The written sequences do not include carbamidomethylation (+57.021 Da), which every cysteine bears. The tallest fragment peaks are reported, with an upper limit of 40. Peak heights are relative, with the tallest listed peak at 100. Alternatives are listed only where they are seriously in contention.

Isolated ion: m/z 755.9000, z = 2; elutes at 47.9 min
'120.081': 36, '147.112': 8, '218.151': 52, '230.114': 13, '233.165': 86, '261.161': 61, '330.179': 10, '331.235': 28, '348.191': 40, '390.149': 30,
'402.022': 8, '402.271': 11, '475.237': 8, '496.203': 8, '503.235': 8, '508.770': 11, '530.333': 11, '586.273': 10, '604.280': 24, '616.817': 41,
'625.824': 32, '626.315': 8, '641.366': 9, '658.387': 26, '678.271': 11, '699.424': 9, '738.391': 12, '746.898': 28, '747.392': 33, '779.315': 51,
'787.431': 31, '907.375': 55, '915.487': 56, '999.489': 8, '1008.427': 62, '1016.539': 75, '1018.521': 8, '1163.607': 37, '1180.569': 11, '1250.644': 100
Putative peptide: FLSFTQEQQALAK (confidence 0.99)
Elemental formula: C69H107N17O21
Precursor error: +1.8 ppm
Matched intensity: 73%
Bonds covered: 11 of 12
Source protein: Toll-like receptor 2 (TLR2, O60603)
Peak labels: 120.081 = F immonium, 147.112 = y1+, 218.151 = y2+, 230.114 = internal TQ, 233.165 = a2+, 261.161 = b2+, 330.179 = b3-H2O+, 331.235 = y3+, 348.191 = b3+, 402.271 = y4+, 508.770 = y9++, 530.333 = y5+, 616.817 = y11-H2O++, 625.824 = y11++, 641.366 = y6-NH3+, 658.387 = y6+, 746.898 = precursor-H2O++, 747.392 = precursor-NH3++, 787.431 = y7+, 915.487 = y8+, 1016.539 = y9+, 1163.607 = y10+, 1180.569 = b10+, 1250.644 = y11+

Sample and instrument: The material is from Homo sapiens. Method used for fragmentation: HCD.